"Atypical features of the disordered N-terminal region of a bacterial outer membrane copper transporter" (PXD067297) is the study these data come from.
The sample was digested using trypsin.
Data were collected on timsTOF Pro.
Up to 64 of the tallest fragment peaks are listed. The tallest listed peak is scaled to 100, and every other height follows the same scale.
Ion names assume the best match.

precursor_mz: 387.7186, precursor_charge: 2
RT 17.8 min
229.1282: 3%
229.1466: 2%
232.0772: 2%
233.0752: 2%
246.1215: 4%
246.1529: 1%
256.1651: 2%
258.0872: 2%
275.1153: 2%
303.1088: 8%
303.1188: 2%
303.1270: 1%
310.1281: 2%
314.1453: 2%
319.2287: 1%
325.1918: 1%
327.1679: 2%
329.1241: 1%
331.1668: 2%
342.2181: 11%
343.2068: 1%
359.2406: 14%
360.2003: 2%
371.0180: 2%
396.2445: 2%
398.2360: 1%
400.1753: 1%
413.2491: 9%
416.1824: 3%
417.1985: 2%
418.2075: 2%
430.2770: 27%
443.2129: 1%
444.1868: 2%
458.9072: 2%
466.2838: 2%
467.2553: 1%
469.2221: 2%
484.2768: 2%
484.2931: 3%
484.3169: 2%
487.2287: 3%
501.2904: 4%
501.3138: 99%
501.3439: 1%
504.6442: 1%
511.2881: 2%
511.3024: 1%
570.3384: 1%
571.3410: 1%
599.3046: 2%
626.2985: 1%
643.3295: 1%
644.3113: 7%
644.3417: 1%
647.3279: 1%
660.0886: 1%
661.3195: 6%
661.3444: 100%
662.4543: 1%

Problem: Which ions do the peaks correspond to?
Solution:
246.1529 → y2 +AR
359.2406 → y3 +L
430.2770 → y4 +A
501.3138 → y5 +A
661.3444 → y6 +C[Carbamidomethyl]
229.1282 → y2-NH3
413.2491 → y4-NH3
644.3113 → y6-NH3
232.0772 → internal C[Carbamidomethyl]A
256.1651 → internal AAL

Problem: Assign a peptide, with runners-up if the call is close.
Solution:
* IC[Carbamidomethyl]AALAR, very high, 99%

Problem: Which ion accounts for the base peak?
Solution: m/z 661.3444 is identified as y6, representing the last 6 residues (CAALAR), charge 1+.

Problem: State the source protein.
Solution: Aminotransferase (CCNA_01446, A0A0H3C7C8), residues 257 to 263.